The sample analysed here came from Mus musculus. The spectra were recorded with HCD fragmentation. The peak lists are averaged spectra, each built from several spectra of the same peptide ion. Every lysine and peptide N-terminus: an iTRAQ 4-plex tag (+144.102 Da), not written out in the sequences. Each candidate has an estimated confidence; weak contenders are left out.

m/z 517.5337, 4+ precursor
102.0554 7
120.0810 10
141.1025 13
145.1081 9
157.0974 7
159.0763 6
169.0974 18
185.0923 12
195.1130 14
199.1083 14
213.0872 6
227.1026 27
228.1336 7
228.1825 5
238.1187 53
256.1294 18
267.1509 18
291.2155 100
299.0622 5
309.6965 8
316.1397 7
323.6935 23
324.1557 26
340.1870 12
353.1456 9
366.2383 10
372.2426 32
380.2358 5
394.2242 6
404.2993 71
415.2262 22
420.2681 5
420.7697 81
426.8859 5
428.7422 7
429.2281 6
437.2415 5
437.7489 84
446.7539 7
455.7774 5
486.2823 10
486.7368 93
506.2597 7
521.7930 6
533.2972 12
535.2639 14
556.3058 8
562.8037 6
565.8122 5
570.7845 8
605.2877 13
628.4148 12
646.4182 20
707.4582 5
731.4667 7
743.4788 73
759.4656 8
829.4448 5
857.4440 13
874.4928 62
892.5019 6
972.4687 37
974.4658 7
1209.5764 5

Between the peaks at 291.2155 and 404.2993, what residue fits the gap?
Observed difference: 113.0838. Matching residue: leucine or isoleucine (L/I). Residue mass: 113.0841.

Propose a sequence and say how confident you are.
#1 RYS[Phospho]LIDPASPPELLK [99%]

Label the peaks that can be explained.
immonium E = 102.0554 | internal-PA-CO = 141.1025 | cleaved tag = 145.1081 | internal-SP-CO = 157.0974 | internal-AS = 159.0763 | internal-PA = 169.0974 | internal-SP = 185.0923 | internal-PP = 195.1130 | internal-PE-CO = 199.1083 | internal-DP = 213.0872 | internal-PE = 227.1026 | internal-PAS-H2O = 238.1187 | internal-PAS = 256.1294 | b3-H3PO4(2+) = 267.1509 | y1 = 291.2155 | b3(2+) = 316.1397 | b4-H3PO4(2+) = 323.6935 | internal-PPE = 324.1557 | internal-PEL = 340.1870 | y5(2+) = 372.2426 | b5-H3PO4(2+) = 380.2358 | y2 = 404.2993 | y6(2+) = 420.7697 | b5(2+) = 429.2281 | internal-PPEL = 437.2415 | b6-H3PO4(2+) = 437.7489 | y7-NH3(2+) = 455.7774 | b6(2+) = 486.7368 | b8-H3PO4(2+) = 521.7930 | b3-H3PO4 = 533.2972 | b7(2+) = 535.2639 | b8(2+) = 570.7845 | b9-H2O(2+) = 605.2877 | y4-H2O = 628.4148 | y5 = 743.4788 | b5-H3PO4 = 759.4656 | a5 = 829.4448 | b5 = 857.4440 | b6-H3PO4 = 874.4928 | b6 = 972.4687 | b9-H2O = 1209.5764

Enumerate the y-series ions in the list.
y1, y2, y5 and y6.